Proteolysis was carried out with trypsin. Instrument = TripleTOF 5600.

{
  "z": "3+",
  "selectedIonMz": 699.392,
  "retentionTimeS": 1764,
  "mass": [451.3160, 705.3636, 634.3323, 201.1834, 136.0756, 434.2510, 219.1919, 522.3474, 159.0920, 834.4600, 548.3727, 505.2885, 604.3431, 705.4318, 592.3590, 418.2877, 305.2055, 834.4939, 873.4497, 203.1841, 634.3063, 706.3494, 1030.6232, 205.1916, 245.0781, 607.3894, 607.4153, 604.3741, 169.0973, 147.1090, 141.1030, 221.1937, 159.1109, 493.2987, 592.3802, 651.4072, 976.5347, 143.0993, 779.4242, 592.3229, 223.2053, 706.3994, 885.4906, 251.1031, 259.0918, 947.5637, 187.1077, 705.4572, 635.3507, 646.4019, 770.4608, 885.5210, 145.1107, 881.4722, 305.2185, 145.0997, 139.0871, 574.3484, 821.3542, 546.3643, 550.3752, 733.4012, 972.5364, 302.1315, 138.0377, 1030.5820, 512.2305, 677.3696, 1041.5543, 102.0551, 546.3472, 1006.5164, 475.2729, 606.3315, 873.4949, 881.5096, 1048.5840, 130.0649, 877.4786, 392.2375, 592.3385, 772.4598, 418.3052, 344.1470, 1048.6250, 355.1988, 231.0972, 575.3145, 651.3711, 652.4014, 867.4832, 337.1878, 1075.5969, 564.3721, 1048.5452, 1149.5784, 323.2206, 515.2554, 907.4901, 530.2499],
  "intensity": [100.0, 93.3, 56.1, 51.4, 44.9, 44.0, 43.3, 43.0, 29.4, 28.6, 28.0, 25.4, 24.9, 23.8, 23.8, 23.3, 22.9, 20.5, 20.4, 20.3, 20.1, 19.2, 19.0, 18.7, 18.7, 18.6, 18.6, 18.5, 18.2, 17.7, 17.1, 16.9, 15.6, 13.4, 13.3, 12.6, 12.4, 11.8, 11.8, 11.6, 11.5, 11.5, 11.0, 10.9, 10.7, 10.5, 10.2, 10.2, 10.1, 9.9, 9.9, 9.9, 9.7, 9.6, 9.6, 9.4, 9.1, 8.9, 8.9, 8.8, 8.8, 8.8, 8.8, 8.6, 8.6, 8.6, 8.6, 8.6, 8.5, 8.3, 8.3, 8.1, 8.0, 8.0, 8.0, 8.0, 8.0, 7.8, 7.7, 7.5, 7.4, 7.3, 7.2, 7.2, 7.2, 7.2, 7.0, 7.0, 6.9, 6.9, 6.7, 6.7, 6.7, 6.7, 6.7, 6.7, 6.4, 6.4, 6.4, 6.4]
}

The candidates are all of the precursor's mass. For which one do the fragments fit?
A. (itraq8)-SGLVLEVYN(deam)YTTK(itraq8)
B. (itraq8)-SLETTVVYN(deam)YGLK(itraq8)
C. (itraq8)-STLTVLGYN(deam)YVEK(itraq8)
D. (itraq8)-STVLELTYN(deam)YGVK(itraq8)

(itraq8)-STVLELTYN(deam)YGVK(itraq8), option D.

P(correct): 90%
Also possible: (itraq8)-STVLELTYNYGVK(itraq8) as its M+1 isotope [5%]
Assignments for the leading candidate: y1 451.3160, Y immonium 136.0756, b3 592.3590, b5 834.4939, b7-H2O 1030.6232, y3 607.4153, b2 493.2987, y5 885.4906, b6 947.5637, b4 705.4572, y4 770.4608, b3-H2O 574.3484, E immonium 102.0551, b2-H2O 475.2729, prec²⁺ 1048.5840, b1 392.2375, b7 1048.6250, y7²⁺ 575.3145, a3 564.3721, y6 1048.5452